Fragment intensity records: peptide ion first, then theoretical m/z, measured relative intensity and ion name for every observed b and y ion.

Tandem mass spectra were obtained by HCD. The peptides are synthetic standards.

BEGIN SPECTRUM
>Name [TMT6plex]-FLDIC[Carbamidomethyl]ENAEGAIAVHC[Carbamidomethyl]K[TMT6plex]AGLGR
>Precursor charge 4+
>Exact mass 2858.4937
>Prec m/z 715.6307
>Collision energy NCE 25
MZ           I            Annotation
--------------------------------------
175.119      2            y1
232.140      1            y2
409.571      1            y9^3
433.250      4            y10^3
470.945      4            y11^3
490.323      2            b2
494.624      2            y12^3
495.789      3            y7^2
513.631      8            y13^3
556.645      8            y14^3
564.319      8            y8^2
580.324      6            y15^3
605.350      16           b3
613.853      9            y9^2
618.339      12           y16^3
649.372      31           y10^2
705.914      27           y11^2
718.434      46           b4
741.432      13           y12^2
769.943      100          y13^2
828.428      3            y21^3
834.464      86           y14^2
869.983      37           y15^2
878.464      28           b5
927.004      25           y16^2
991.526      17           y17^2
1007.507     22           b6
1071.541     2            y18^2
1121.550     8            b7
1192.587     5            b8
END SPECTRUM

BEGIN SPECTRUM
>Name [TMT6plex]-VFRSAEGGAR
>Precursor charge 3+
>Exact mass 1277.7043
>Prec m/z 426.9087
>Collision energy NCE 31
MZ           I            Annotation
--------------------------------------
175.119      69           y1
180.603      1            y4^2
246.156      5            y2
280.643      2            y6^2
303.178      10           y3
316.708      63           b3^2
324.159      2            y7^2
329.239      29           b1
360.199      100          y4
395.742      7            b5^2
402.210      4            y8^2
460.264      34           b6^2
475.744      20           y9^2
476.307      17           b2
488.774      11           b7^2
489.242      49           y5
517.285      48           b8^2
552.804      55           b9^2
560.279      21           y6
647.311      26           y7
1033.563     1            b8
END SPECTRUM

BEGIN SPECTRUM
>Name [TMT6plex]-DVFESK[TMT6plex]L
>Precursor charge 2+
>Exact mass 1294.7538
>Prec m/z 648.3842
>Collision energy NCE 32
MZ           I            Annotation
--------------------------------------
345.197      73           b1
444.266      43           b2
489.360      15           y2
576.392      73           y3
582.837      79           b6^2
591.334      47           b3
705.434      49           y4
720.377      67           b4
807.409      27           b5
852.503      100          y5
951.571      68           y6
END SPECTRUM

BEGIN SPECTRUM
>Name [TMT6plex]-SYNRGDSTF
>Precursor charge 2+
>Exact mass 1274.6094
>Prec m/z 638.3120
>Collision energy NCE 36
MZ           I            Annotation
--------------------------------------
166.086      17           y1
267.134      11           y2
317.202      12           b1
375.708      13           b4^2
404.219      2            b5^2
461.733      100          b6^2
480.266      14           b2
505.249      11           b7^2
555.773      14           b8^2
594.308      19           b3
682.315      3            y6
796.358      5            y7
807.431      2            b5
922.458      2            b6
959.422      10           y8
1009.490     2            b7
END SPECTRUM

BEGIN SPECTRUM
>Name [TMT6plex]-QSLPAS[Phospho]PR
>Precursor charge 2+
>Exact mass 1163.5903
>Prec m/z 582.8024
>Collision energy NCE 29
MZ           I            Annotation
--------------------------------------
175.119      6            y1
272.172      100          y2
358.229      7            b1
445.261      5            b2
558.345      20           b3
607.260      2            y5
726.435      2            b5
807.376      1            y7
END SPECTRUM

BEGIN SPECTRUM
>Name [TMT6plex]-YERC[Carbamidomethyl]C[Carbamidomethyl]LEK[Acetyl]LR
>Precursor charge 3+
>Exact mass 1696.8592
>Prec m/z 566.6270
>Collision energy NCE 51
MZ           I            Annotation
--------------------------------------
175.119      100          y1
288.203      17           y2
339.692      11           b3^2
393.234      40           b1
419.708      4            b4^2
458.309      25           y3
499.723      9            b5^2
522.276      32           b2
556.265      2            b6^2
587.351      20           y4
620.786      6            b7^2
678.377      4            b3
700.435      11           y5
860.466      5            y6
1020.497     5            y7
END SPECTRUM

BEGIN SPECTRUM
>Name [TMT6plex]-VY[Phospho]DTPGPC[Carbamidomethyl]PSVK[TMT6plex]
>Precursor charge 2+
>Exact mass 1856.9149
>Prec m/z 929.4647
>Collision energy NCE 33
MZ           I            Annotation
--------------------------------------
329.239      27           b1
376.276      81           y1
475.344      14           y2
535.797      8            y8^2
572.268      10           b2
586.321      3            y9^2
659.429      54           y4
687.295      100          b3
788.343      43           b4
819.460      4            y5
916.512      22           y6
942.417      21           b6
973.534      18           y7
1070.587     69           y8
1171.634     40           y9
1199.500     12           b8
1286.661     6            y10
1529.691     3            y11
END SPECTRUM

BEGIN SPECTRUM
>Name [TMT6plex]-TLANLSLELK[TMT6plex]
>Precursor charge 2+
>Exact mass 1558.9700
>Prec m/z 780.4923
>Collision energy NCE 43
MZ           I            Annotation
--------------------------------------
331.218      100          b1
376.276      74           y1
444.302      70           b2
489.360      57           y2
515.339      59           b3
618.402      29           y3
629.382      83           b4
731.486      19           y4
742.466      33           b5
818.518      29           y5
829.498      34           b6
931.603      9            y6
942.582      11           b7
1045.646     7            y7
1071.625     15           b8
1116.683     8            y8
END SPECTRUM

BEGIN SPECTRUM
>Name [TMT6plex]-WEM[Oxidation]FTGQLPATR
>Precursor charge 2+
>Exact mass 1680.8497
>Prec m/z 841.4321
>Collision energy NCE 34
MZ           I            Annotation
--------------------------------------
175.119      64           y1
276.167      10           y2
347.204      4            y3
416.250      75           b1
444.257      75           y4
545.292      100          b2
557.341      15           y5
685.399      7            y6
692.328      15           b3
742.421      60           y7
839.396      9            b4
843.468      31           y8
940.444      6            b5
990.537      26           y9
997.465      4            b6
1125.524     24           b7
1137.572     6            y10
1238.608     15           b8
1266.615     7            y11
1507.745     10           b11
END SPECTRUM

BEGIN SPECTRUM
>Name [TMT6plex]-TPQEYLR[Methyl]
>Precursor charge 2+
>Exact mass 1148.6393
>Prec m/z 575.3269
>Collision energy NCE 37
MZ           I            Annotation
--------------------------------------
189.135      100          y1
302.219      7            y2
331.218      84           b1
410.222      7            y6^2
465.282      24           y3
556.329      17           b3
594.325      6            y4
685.372      54           b4
722.383      6            y5
819.436      85           y6
848.435      36           b5
961.519      13           b6
END SPECTRUM